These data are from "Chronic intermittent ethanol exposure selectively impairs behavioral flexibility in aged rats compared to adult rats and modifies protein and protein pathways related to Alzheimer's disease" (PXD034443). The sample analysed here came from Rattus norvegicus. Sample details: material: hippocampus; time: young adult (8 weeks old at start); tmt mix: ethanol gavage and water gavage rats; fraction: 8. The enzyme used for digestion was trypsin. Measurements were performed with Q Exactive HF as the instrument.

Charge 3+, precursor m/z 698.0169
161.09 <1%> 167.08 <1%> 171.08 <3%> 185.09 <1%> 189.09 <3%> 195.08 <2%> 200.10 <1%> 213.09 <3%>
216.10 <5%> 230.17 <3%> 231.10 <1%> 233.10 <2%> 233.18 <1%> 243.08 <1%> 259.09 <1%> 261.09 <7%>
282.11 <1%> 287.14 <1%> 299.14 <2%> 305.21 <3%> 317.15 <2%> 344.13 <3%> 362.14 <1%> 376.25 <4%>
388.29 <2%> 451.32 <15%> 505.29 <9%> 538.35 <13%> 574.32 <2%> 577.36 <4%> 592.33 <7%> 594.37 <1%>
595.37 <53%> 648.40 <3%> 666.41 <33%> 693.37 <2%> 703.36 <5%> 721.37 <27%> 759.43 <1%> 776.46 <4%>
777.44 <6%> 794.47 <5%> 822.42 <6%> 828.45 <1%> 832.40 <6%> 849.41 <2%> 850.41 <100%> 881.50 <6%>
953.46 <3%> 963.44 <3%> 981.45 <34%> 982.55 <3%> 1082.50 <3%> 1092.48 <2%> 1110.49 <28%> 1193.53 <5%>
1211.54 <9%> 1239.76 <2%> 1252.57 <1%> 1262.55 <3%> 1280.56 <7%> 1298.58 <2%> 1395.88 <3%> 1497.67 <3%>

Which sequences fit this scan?
(+304.21)-AESEEMETSQAGSK(+304.21) (0.99)

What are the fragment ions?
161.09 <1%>[int(TS-CO)] 167.08 <1%>[n/a] 171.08 <3%>[int(TS-H2O)] 185.09 <1%>[n/a] 189.09 <3%>[int(TS)] 195.08 <2%>[n/a] 200.10 <1%>[int(QA)] 213.09 <3%>[int(ET-H2O)]
216.10 <5%>[int(SQ)] 230.17 <3%>[n/a] 231.10 <1%>[int(ET)] 233.10 <2%>[int(EM-CO)] 233.18 <1%>[n/a] 243.08 <1%>[int(EM-H2O)] 259.09 <1%>[int(EE)] 261.09 <7%>[int(EM)]
282.11 <1%>[n/a] 287.14 <1%>[int(SQA)] 299.14 <2%>[int(TSQ-H2O)] 305.21 <3%>[whole tag] 317.15 <2%>[int(TSQ)] 344.13 <3%>[int(MET-H2O)] 362.14 <1%>[int(MET)] 376.25 <4%>[b1]
388.29 <2%>[n/a] 451.32 <15%>[y1] 505.29 <9%>[b2] 538.35 <13%>[y2] 574.32 <2%>[b3-H2O] 577.36 <4%>[y3-H2O] 592.33 <7%>[b3] 594.37 <1%>[n/a]
595.37 <53%>[y3] 648.40 <3%>[y4-H2O] 666.41 <33%>[y4] 693.37 <2%>[a4] 703.36 <5%>[b4-H2O] 721.37 <27%>[b4] 759.43 <1%>[n/a] 776.46 <4%>[y5-H2O]
777.44 <6%>[y5-NH3] 794.47 <5%>[y5] 822.42 <6%>[a5] 828.45 <1%>[n/a] 832.40 <6%>[b5-H2O] 849.41 <2%>[n/a] 850.41 <100%>[b5] 881.50 <6%>[y6]
953.46 <3%>[a6] 963.44 <3%>[b6-H2O] 981.45 <34%>[b6] 982.55 <3%>[y7] 1082.50 <3%>[a7] 1092.48 <2%>[b7-H2O] 1110.49 <28%>[b7] 1193.53 <5%>[b8-H2O]
1211.54 <9%>[b8] 1239.76 <2%>[n/a] 1252.57 <1%>[n/a] 1262.55 <3%>[n/a] 1280.56 <7%>[b9-H2O] 1298.58 <2%>[b9] 1395.88 <3%>[n/a] 1497.67 <3%>[b11]